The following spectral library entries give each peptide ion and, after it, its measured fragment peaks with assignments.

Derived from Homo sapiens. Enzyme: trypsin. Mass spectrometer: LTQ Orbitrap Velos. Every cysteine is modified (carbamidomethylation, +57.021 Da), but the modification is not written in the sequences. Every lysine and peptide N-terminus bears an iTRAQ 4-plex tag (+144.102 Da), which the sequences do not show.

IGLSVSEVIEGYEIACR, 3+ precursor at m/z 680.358
102.055	144	immonium E
120.081	76	?
136.076	427	immonium Y
145.108	73	intact tag
163.119	140	?
175.119	241	y1
193.097	125	?
199.072	135	?
215.139	174	internal IE-CO
229.118	73	internal EV
243.134	260	internal IE
291.215	160	?
293.115	93	internal YE
300.155	70	internal IEG
312.156	109	?
318.124	106	y2-NH3
335.150	208	y2
342.215	146	?
348.237	203	?
350.136	70	internal EGY
400.304	81	a3
406.187	366	y3
406.736	144	?
414.704	83	?
428.299	234	b3
429.088	132	?
444.263	119	?
444.514	157	?
446.748	75	?
465.275	82	?
477.280	83	?
497.321	192	b4-H2O
515.331	267	b4
516.254	89	?
519.271	448	y4
548.317	164	?
596.389	247	b5-H2O
612.346	82	?
614.399	319	b5
642.297	83	?
648.312	388	y5
657.454	256	?
660.305	216	?
663.344	163	?
672.409	98	?
683.422	324	b6-H2O
701.433	181	b6
702.421	143	?
759.375	102	?
783.472	267	?
793.423	165	?
794.382	139	?
802.478	75	a7
811.376	265	y6
812.466	384	b7-H2O
828.391	158	?
830.475	999	b7
840.014	76	?
846.404	75	?
868.398	811	y7
892.490	87	?
929.542	485	b8
997.441	267	y8
1021.531	114	?
Confidence: firm, 99%

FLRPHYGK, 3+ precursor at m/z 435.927
110.071	468	immonium H
120.081	49	immonium F
136.076	72	immonium Y
145.108	136	intact tag
145.117	41	?
163.119	575	?
175.119	62	?
207.125	46	?
209.140	66	?
233.165	50	?
235.120	78	?
237.135	42	?
253.167	41	?
291.216	204	y1
292.178	37	b1
324.683	40	y4++
348.237	186	y2
373.210	69	y5++
375.732	85	?
378.249	33	?
383.739	43	?
384.242	70	?
389.729	70	b5-NH3++
398.241	36	b5++
417.264	90	?
430.253	224	p-NH3+++
433.935	45	?
434.266	51	?
442.747	46	y6-NH3++
444.290	89	?
444.507	68	?
444.581	74	?
451.258	42	y6++
457.293	109	?
483.306	70	?
507.803	210	y7++
511.301	427	y3
517.288	70	?
525.318	67	?
526.963	40	?
530.344	201	?
532.966	140	?
544.339	110	b3-NH3
570.375	75	?
572.829	98	?
580.334	36	?
581.337	999	?
611.400	43	?
629.413	133	?
639.398	38	?
641.391	104	b4-NH3
646.373	78	?
648.361	59	y4
653.412	108	?
662.375	38	?
671.425	37	?
681.885	35	?
713.884	35	?
726.890	32	?
727.397	34	?
745.412	175	y5
766.473	39	?
889.466	44	?
1017.564	48	?
Confidence: firm, 99%

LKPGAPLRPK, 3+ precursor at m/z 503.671
110.071	66	?
145.108	322	intact tag
155.082	66	internal PG
163.119	116	?
175.119	41	?
183.150	49	?
226.119	73	internal PGA
228.183	103	?
230.199	99	a1
251.702	54	?
258.194	139	b1
265.700	111	b2++
291.215	176	y1
301.200	550	?
342.737	131	b4++
350.219	68	?
364.258	248	?
369.241	137	y5-NH3++
370.257	53	y2-H2O
377.757	182	y5++
378.256	383	b5++
386.290	174	?
388.269	650	y2
413.277	72	y6++
417.943	164	y9+++
426.783	47	b6++
441.787	52	y7++
444.446	49	?
455.638	153	?
481.801	39	y8-NH3++
483.326	64	b7++
483.994	63	?
489.812	38	?
490.314	999	y8++
497.666	53	p-H2O+++
497.998	385	p-NH3+++
527.344	131	y3-NH3
530.392	297	b2
540.364	45	?
552.862	71	b8-NH3++
554.363	93	?
561.375	132	b8++
592.358	65	internal PGAPLR
611.405	49	?
617.902	74	y9-NH3++
618.907	179	?
626.413	444	y9++
640.429	46	y4-NH3
674.441	86	?
681.952	54	?
682.457	68	?
682.955	839	?
707.420	44	?
727.507	90	a5
737.480	122	?
754.507	308	y5
755.506	354	b5
825.547	43	y6
835.516	125	?
882.566	128	y7
962.588	38	y8-NH3
979.619	580	y8
1107.717	76	?
1220.801	98	?
Confidence: firm, 99%

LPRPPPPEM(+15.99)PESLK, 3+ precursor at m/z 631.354
110.071	273	?
145.108	579	intact tag
163.119	727	?
175.119	75	?
199.108	114	?
227.103	128	?
228.183	83	?
230.199	254	a1
254.162	358	?
258.194	352	b1
274.188	130	y1-NH3
291.216	830	y1
296.190	110	b4-NH3++
301.199	68	?
314.135	73	internal PES
315.215	112	?
316.686	103	?
339.233	92	?
353.231	324	b5++
359.217	243	y5++
387.759	83	?
400.735	84	?
401.758	496	b6++
404.300	227	y2
424.280	176	?
444.302	715	?
444.551	999	?
445.644	390	?
450.284	82	b7++
452.274	170	?
491.332	654	y3
500.807	150	?
511.350	148	b3
514.804	544	b8++
545.320	123	internal PRPPP
556.324	170	?
588.323	202	b9++
602.366	86	y4-H2O
604.356	81	?
609.359	83	?
610.025	768	p-CH4SO+++
620.376	237	y4
659.355	87	?
659.864	110	?
717.428	925	y5
743.421	88	?
771.416	200	?
776.933	66	?
777.439	90	?
785.941	764	y13-CH4SO++
786.442	819	y13-CH4SO++ isotope
800.466	112	y6-CH4SO
811.961	83	?
817.941	252	y13++
818.441	316	y13++ isotope
842.484	245	?
842.984	304	?
854.453	119	?
874.484	70	?
918.450	95	?
1028.599	121	b8
1111.641	88	b9-CH4SO
1275.708	97	?
1317.715	111	y11-CH4SO
Confidence: firm, 99%

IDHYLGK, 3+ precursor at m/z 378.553
110.070	427	immonium H
119.048	24	?
120.080	89	?
136.075	999	immonium Y
145.106	158	?
145.115	52	?
159.090	99	?
163.117	298	?
175.118	101	?
195.156	28	?
207.123	23	?
225.096	40	?
228.181	53	?
230.197	25	a1
241.644	283	?
249.158	86	?
255.642	165	b3++
258.192	48	b1
260.134	39	?
280.176	76	?
280.210	47	?
282.207	40	?
290.862	222	?
291.214	344	y1
294.207	40	?
301.198	34	?
309.192	26	?
323.176	46	?
329.725	25	?
330.227	35	y2-H2O
343.206	48	?
346.232	39	?
348.234	602	y2
363.739	72	?
365.193	33	?
373.218	257	b2
376.726	36	?
388.265	102	?
390.421	42	?
390.478	153	?
390.614	274	?
390.730	113	?
394.252	41	?
394.753	44	?
411.566	38	?
416.223	38	?
430.738	26	?
454.264	143	?
459.316	30	?
461.317	474	y3
462.782	23	?
463.323	52	?
463.824	53	?
482.281	261	a3
492.266	55	b3-H2O
494.786	116	?
508.274	32	?
510.276	408	b3
552.299	31	?
608.839	67	?
624.383	77	y4
635.311	42	?
645.345	37	a4
673.339	32	b4
Confidence: good, 90%